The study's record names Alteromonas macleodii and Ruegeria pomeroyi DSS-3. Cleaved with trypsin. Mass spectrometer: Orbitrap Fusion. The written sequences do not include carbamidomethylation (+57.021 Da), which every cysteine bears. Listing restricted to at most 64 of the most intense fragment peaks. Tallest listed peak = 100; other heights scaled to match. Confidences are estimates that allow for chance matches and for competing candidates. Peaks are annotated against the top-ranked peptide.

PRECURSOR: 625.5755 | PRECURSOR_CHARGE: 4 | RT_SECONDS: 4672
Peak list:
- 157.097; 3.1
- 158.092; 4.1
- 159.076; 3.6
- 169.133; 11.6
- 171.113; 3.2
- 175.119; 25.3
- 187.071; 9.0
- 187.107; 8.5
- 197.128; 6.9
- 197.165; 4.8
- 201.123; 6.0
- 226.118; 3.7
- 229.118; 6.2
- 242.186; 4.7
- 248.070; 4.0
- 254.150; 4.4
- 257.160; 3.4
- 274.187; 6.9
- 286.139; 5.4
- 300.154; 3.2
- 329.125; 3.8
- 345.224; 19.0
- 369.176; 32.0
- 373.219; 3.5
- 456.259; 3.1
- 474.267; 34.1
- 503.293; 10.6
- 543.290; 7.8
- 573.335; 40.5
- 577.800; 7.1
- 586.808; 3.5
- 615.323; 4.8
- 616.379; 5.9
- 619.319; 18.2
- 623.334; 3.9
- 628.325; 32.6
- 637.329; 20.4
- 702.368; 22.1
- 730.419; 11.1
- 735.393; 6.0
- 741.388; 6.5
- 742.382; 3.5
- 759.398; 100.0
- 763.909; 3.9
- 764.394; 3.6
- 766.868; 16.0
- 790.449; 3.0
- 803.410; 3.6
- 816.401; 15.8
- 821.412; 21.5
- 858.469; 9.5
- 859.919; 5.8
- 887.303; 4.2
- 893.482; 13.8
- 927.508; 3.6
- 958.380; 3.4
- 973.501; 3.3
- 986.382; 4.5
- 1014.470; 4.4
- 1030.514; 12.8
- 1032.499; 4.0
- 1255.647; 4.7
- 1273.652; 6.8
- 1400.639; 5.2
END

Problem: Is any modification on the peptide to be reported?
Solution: None to report.

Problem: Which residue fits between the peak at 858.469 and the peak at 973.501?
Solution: The gap equals 115.032 and corresponds to aspartate (D), which has a residue mass of 115.027.

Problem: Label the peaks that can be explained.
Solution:
175.119  y(1) +R
274.187  y(2) +V
345.224  y(3) +A
474.267  y(4) +E
573.335  y(5) +V
759.398  y(7) +GE
858.469  y(8) +V
973.501  y(9) +D
1030.514  y(10) +G
242.186  b(2) +KI
790.449  b(7)
927.508  b(8) +H
543.290  b(10)++ +GT
586.808  b(11)++ +S
1273.652  b(12) +T
637.329  b(12)++
735.393  b(14)++ +PV
763.909  b(15)++ +G
821.412  b(16)++ +D
158.092  y(1)-NH3
257.160  y(2)-NH3
456.259  y(4)-H2O
741.388  y(7)-H2O
577.800  b(11)-H2O++
1255.647  b(12)-H2O
628.325  b(12)-H2O++
157.097  int VG
159.076  int GT
169.133  int PV-CO
171.113  int AV
187.071  int GE
197.128  int PV
201.123  int IS
229.118  int EV
254.150  int PVG
286.139  int STP
300.154  int VEA
369.176  int PVGD

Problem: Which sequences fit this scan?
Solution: KISYINAHGTSTPVGDVGEVEAVR
How sure: 99%
Next best: none

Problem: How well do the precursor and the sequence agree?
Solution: Compared with the calculated m/z (625.5764), the error amounts to -1.4 ppm.